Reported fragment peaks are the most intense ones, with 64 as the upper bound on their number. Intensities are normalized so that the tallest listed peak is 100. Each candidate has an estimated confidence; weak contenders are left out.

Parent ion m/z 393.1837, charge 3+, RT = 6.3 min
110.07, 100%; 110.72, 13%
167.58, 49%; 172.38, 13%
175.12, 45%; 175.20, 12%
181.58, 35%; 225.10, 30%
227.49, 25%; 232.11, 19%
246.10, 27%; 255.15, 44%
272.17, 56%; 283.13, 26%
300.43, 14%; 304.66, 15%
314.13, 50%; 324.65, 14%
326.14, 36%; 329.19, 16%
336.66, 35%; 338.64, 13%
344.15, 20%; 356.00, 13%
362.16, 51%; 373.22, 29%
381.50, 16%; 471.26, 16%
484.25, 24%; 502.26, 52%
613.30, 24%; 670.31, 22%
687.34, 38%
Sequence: HSHEGQETPR [confident, 99%]
Modifications: none
Chemical formula: C47H72N18O18
Precursor error: +1.8 ppm
Bond coverage: 7 of 9
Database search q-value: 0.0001
Peaks accounted for:
  110.07 H immonium
  175.12 y1
  181.58 b3++
  225.10 b2
  246.10 b4++
  255.15 y2-NH3
  272.17 y2
  338.64 b6++
  344.15 b3-H2O
  362.16 b3
  373.22 y3
  484.25 y4-H2O
  502.26 y4
  613.30 y5-NH3
  670.31 y6-NH3
  687.34 y6

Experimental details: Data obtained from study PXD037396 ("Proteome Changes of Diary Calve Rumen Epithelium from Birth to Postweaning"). The specimen is from Bos taurus. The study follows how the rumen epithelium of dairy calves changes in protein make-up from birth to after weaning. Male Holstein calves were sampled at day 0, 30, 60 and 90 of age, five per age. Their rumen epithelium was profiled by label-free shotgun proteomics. Sample conditions: strain: Holstein; material: rumen epithelium. enzyme=trypsin. For these measurements the instrument was Q Exactive HF and fragmentation was done by HCD.